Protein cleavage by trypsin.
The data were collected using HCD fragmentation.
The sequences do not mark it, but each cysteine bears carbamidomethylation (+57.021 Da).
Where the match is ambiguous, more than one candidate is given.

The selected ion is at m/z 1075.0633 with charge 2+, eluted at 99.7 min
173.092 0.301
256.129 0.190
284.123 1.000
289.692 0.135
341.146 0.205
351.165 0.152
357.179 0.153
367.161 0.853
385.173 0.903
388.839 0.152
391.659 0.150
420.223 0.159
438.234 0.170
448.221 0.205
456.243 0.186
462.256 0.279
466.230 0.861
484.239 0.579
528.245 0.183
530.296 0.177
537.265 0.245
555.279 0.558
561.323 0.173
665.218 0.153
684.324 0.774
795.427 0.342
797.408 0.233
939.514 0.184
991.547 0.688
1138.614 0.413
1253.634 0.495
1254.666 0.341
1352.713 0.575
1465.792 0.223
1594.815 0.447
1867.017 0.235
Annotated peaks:
| m/z | ion |
|---|---|
| 462.256 | y4 |
| 561.323 | y5 |
| 795.427 | y7 |
| 991.547 | y9 |
| 1138.614 | y10 |
| 1253.634 | y11 |
| 1352.713 | y12 |
| 1465.792 | y13 |
| 1594.815 | y14 |
| 284.123 | b2 |
| 385.173 | b3 |
| 484.239 | b4 |
| 555.279 | b5 |
| 684.324 | b6 |
| 797.408 | b7 |
| 367.161 | b3-H2O |
| 466.230 | b4-H2O |
| 537.265 | b5-H2O |
| 256.129 | a2 |
| 357.179 | a3 |
| 456.243 | a4 |
| 530.296 | internal-PVSFV |
Ranking:
- [Delta:H(2)C(2)]-EQTVAELVDFPVSFVESVK (90%)
Modified residues: an acetaldehyde adduct on the N-terminus
Theoretical neutral mass: 2148.0991 Da
Explained intensity: 79%
Bonds covered: 12 of 18
Observed mass: 2148.112 Da